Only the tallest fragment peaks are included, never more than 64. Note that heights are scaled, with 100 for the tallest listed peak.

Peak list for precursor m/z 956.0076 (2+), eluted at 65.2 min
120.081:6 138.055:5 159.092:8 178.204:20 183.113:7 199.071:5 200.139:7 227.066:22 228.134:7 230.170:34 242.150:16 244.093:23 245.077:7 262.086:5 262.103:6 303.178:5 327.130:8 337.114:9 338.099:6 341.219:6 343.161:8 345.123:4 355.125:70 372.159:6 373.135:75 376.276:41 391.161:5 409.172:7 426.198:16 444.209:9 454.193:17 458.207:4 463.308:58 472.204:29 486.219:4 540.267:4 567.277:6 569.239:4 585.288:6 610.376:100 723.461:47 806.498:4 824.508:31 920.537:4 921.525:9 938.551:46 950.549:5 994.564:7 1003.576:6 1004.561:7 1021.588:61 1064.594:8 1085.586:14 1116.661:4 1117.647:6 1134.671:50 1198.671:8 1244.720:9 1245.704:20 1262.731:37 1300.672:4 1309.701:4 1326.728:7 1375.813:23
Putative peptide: EDQVIQLM(+15.99)NTIFSK(+229.16)
Match confidence: 99%
Lower-ranked matches: none
Calculated mass: 1910.0022 Da | Matched intensity: 81% | Source protein: Dolichyl-diphosphooligosaccharide--protein glycosyltransferase subunit 2 (Rpn2, Q9DBG6) | Protein positions: 230-243 | Protein's organism: Mus musculus | Neutral mass: 1910.001 Da | Residues the ladder does not order: E1-D2
Interpreted peaks:
- 376.276: y1
- 463.308: y2
- 610.376: y3
- 723.461: y4
- 824.508: y5
- 938.551: y6
- 1085.586: y7
- 1198.671: y8
- 1326.728: y9
- 245.077: b2
- 373.135: b3
- 472.204: b4
- 585.288: b5
- 806.498: y5-H2O
- 920.537: y6-H2O
- 921.525: y6-NH3
- 1021.588: y7-CH4SO
- 1134.671: y8-CH4SO
- 1262.731: y9-CH4SO
- 1309.701: y9-NH3
- 1375.813: y10-CH4SO
- 227.066: b2-H2O
- 355.125: b3-H2O
- 454.193: b4-H2O
- 567.277: b5-H2O
- 444.209: a4
- 200.139: QV-CO internal
- 228.134: QV internal
- 242.150: IQ internal
- 244.093: DQ internal
- 262.086: M(+15.99)N internal
- 341.219: QVI internal
- 343.161: DQV internal
- 120.081: immonium F
- 230.170: cleaved tag

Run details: The sample originates from Mus musculus. Sample conditions: run type: fraction series; material: liver; genotype: Hlcs floxed; time: 24 h fasted; tmt mix: eGFP-injected control and iCre-injected Hlcs liver knockout; fraction: 3. Digest: trypsin. Tandem mass spectra were obtained on Orbitrap Fusion Lumos by means of HCD fragmentation.